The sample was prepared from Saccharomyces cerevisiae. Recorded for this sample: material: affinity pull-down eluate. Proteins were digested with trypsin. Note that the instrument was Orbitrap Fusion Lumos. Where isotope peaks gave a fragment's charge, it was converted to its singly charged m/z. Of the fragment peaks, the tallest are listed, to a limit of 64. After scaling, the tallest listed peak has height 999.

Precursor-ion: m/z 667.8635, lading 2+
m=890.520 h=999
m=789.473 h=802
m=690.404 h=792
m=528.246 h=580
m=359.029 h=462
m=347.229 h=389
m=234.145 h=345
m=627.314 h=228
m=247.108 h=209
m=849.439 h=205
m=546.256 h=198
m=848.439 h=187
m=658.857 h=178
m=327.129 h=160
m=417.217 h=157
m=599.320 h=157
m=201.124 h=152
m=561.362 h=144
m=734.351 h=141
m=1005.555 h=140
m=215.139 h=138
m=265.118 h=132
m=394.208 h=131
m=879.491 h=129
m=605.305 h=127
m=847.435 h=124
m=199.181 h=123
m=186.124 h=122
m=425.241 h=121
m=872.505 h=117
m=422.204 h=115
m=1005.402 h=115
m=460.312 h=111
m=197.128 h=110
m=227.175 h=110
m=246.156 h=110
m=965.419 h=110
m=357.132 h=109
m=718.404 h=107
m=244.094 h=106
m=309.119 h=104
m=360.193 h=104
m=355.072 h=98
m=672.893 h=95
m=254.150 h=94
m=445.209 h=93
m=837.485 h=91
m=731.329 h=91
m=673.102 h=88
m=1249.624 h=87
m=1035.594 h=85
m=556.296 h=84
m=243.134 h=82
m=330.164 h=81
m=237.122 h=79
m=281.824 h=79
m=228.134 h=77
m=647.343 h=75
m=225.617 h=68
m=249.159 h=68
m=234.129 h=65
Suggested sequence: (pyro)-QGLYTVETLLSK
Confidence: 99%
Modifications: cyclisation to pyroglutamate on the N-terminus
Elemental formula: C61H99N13O20
Theoretical neutral mass: 1333.7129 Da
Share of listed intensity explained: 56%
Cleavages seen: 7 of 11
Observed mass: 1333.712 Da
Peak annotations:
ion	m/z
int TL-H2O	197.128
int LL-CO	199.181
int TV	201.124
int TL	215.139
int LL	227.175
y2	234.145
a3	254.150
b3-NH3	265.118
int TVE	330.164
y3	347.229
a4	417.217
b4	445.209
y4	460.312
b5-H2O	528.246
b5	546.256
y5	561.362
b6-H2O	627.314
parent-H2O 2+	658.857
y6	690.404
y7	789.473
y8-H2O	872.505
y8	890.520